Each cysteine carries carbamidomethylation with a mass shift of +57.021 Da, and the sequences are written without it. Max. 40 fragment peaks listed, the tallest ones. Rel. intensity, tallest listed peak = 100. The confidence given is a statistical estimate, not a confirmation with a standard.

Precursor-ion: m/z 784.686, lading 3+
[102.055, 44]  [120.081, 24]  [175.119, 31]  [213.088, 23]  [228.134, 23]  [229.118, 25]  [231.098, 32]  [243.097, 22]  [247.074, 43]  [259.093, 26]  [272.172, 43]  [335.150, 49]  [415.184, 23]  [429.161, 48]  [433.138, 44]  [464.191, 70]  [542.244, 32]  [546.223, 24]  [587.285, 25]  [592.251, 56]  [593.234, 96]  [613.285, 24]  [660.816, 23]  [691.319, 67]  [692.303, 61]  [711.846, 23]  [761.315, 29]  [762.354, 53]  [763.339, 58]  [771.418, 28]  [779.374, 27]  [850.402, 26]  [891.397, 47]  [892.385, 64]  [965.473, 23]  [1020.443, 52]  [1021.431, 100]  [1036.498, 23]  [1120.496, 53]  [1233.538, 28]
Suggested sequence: MDADLSQLQTEVEEAVQ(deam)ECR
Match probability: 90%
Other possibilities: MDADLSQLQ(deam)TEVEEAVQECR, 10%
Too few site-determining ions to place the modification firmly.
Chemical formula: C94H154N26O40S2; Calculated mass: 2351.0257 Da; Matched intensity: 55%; Backbone bonds with an ion: 13 of 19; Protein: Myosin-7 (MYH7, P12883); Position in protein: 1730-1749; Species: Homo sapiens; Observed mass: 2351.036 Da
Annotated peaks, taking the likeliest candidate:
175.12: y1+
335.15: y2+
464.19: y3+
593.23: y4+
692.30: y5+
763.34: y6+
892.39: y7+
1021.43: y8+
1120.50: y9+
247.07: b2+
433.14: b4+
546.22: b5+
761.32: b7+
213.09: TE-H2O internal
229.12: DL internal
231.10: TE internal
259.09: EE internal
415.18: DADL internal
102.06: E immonium

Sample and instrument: Sample species: Homo sapiens. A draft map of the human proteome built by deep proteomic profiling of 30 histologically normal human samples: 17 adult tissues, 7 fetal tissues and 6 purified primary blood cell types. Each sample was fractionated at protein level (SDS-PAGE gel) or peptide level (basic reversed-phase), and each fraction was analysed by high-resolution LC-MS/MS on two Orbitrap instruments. The sample: clinical group: histologically normal; time: adult; material: esophagus; extract: basic reversed-phase peptide fractionation; method: basic reversed-phase fractionation, LTQ Orbitrap Velos; fraction: 22. The digest was prepared with trypsin. Dissociation method: HCD.